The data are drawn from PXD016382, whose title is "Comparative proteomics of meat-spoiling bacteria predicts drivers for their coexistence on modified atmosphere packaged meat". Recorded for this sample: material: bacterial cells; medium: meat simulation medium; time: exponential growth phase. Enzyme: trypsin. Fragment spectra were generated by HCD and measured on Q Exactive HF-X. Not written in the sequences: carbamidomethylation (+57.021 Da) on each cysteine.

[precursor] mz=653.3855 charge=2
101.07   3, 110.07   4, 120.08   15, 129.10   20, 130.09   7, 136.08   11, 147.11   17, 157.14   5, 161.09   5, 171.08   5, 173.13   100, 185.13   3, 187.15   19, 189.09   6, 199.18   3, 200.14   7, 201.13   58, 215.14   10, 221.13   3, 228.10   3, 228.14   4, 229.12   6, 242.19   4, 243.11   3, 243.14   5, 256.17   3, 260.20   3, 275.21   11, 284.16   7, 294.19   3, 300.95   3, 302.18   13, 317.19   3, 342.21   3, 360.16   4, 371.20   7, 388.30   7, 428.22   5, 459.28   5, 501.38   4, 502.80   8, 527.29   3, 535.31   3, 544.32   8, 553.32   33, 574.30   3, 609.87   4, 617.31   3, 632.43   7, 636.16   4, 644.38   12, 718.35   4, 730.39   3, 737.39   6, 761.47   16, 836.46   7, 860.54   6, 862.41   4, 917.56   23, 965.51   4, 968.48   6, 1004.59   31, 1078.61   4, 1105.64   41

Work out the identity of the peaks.
y1 = 147.11, y2 = 275.21, y3 = 388.30, y4 = 501.38, y5 = 632.43, y6 = 761.47, y7 = 860.54, y8 = 917.56, y8 2+ = 459.28, y9 = 1004.59, y9 2+ = 502.80, y10 = 1105.64, y10 2+ = 553.32, y11 2+ = 609.87, b2 = 201.13, b3 = 302.18, y1-H2O = 129.10, y1-NH3 = 130.09, y10-H2O 2+ = 544.32, b3-H2O = 284.16, b4-H2O = 371.20, b5-H2O = 428.22, b6-H2O = 527.29, a2 = 173.13, prec-H2O 2+ = 644.38, internal TS-CO = 161.09, internal TS-H2O = 171.08, internal LT-CO = 187.15, internal TS = 189.09, internal LT = 215.14, internal LK = 242.19, internal VEM = 360.16

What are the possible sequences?
1. SLTSGVEMLLKK (confidence 0.99)
Probable second peptide in the scan: LDLEVEANYIK (2+), giving b2 = 229.12, y2 = 260.20, b3 = 342.21, y6 = 737.39, y7 = 836.46, y8 = 965.51